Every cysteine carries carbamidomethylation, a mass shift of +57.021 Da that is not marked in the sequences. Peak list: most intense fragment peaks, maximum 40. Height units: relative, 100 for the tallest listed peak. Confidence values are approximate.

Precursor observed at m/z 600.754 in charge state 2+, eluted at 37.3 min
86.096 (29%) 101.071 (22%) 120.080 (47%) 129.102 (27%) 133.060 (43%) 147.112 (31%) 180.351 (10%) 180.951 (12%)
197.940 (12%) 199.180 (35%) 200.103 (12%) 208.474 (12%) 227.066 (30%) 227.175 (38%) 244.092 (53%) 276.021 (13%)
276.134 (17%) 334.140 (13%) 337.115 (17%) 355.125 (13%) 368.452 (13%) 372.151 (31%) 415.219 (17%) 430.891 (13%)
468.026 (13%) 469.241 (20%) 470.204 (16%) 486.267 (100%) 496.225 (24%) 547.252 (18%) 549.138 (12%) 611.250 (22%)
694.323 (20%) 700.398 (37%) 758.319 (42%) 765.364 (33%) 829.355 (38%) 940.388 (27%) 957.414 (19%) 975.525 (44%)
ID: DQQAFDAMM[Oxidation]K (55%); else DQQAFDAM[Oxidation]MK (40%)
Same sequence; the site is what is uncertain.
Measured neutral mass: 1199.493 Da
Interpreted peaks, assuming the first:
- imm. Q, 101.071
- imm. F, 120.080
- y1-H2O, 129.102
- y1, 147.112
- b2-NH3, 227.066
- b2, 244.092
- y2-H2O, 276.134
- int. AFD, 334.140
- b3-NH3, 355.125
- b3, 372.151
- y8-H2O++, 470.204
- y4, 496.225
- y5-CH4SO, 547.252
- y5, 611.250
- y6-CH4SO, 694.323
- y6, 758.319
- y7, 829.355
- y8-NH3, 940.388
- y8, 957.414

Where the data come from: The sample was sourced from Prevotella intermedia ATCC 25611 = DSM 20706. Conditions of this sample: strain: ATCC 25611. Digestion enzyme: trypsin. Measured on Orbitrap Fusion Lumos.